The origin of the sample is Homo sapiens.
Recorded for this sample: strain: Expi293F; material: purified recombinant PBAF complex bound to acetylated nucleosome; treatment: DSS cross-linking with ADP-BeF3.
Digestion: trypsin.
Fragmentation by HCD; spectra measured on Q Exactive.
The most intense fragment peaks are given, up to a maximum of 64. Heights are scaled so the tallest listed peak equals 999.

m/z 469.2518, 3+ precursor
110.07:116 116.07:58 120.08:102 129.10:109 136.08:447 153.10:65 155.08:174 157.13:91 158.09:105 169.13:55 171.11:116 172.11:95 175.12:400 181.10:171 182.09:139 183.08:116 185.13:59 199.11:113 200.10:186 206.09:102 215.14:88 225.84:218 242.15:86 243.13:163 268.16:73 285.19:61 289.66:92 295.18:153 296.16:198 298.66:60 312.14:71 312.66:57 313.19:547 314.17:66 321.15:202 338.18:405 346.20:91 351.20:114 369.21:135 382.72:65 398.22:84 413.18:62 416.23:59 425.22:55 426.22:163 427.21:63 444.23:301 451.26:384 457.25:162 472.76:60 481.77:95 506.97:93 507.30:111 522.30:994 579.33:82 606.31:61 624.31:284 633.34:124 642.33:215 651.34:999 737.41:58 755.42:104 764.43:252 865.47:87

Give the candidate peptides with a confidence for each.
QALMPTLEALYR (firm)

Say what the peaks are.
651.34 (y_5), 522.30 (y_4), 313.19 (b_3), 136.08 (imm Y), 338.18 (y_2), 175.12 (y_1), 451.26 (y_3), 444.23 (b_4), 624.31 (b_6-H2O), 764.43 (y_6), 642.33 (b_6), 321.15 (y_2-NH3), 296.16 (b_3-NH3), 200.10 (b_2), 181.10 (int(PT-H2O)), 426.22 (b_4-H2O), 243.13 (int(LE)), 295.18 (b_3-H2O), 182.09 (b_2-H2O), 633.34 (y_5-H2O), 183.08 (b_2-NH3), 171.11 (int(PT-CO)), 199.11 (int(PT)), 158.09 (y_1-NH3), 755.42 (b_7), 172.11 (a_2), 481.77 (y_8^2), 157.13 (int(AL-CO)), 215.14 (int(TL)), 865.47 (y_7), 314.17 (int(LEA)), 382.72 (y_6^2), 285.19 (a_3), 472.76 (y_8-H2O^2), 185.13 (int(AL)), 416.23 (a_4)

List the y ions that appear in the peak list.
y1, y2, y3, y4, y5, y6, y7 and y8.

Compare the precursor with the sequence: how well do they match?
Taking 469.2551 as the calculated m/z, the error equals -7.1 ppm.

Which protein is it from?
Histone acetyltransferase p300 (EP300, Q09472), residues 1056 to 1067; it is shared, with other genes numbering 1.